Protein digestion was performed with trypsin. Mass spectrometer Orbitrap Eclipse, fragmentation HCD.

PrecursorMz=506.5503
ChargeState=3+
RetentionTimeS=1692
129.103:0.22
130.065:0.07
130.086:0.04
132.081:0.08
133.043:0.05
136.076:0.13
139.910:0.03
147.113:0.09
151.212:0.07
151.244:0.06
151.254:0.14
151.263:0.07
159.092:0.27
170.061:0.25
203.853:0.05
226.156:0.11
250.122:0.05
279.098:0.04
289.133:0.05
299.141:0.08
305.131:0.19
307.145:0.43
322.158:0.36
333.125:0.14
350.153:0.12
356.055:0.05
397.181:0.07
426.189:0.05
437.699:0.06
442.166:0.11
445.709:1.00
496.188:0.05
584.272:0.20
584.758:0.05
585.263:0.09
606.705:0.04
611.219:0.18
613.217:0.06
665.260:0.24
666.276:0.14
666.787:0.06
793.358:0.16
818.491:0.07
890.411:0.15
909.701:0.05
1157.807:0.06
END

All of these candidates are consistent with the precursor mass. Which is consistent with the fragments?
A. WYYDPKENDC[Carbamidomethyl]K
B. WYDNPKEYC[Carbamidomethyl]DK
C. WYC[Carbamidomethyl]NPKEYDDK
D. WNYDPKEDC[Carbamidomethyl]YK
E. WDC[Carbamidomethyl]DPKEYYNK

Answer A: WYYDPKENDC[Carbamidomethyl]K. The counts of b and y ions that match are 9 for A, 4 for B, 4 for C, 2 for D and 2 for E.

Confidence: 99%
Matched peaks: 129.103 y(1)-H2O+; 130.086 y(1)-NH3+; 133.043 imm. C(cam); 136.076 imm. Y; 147.113 y(1)+; 159.092 imm. W; 226.156 int. PK; 279.098 int. YD; 289.133 y(2)-H2O+; 307.145 y(2)+; 322.158 a(2)+; 350.153 b(2)+; 397.181 y(6)++; 442.166 int. YYD; 445.709 y(7)++; 584.272 int. PKEND; 584.758 y(9)++; 665.260 y(5)+; 793.358 y(6)+; 890.411 y(7)+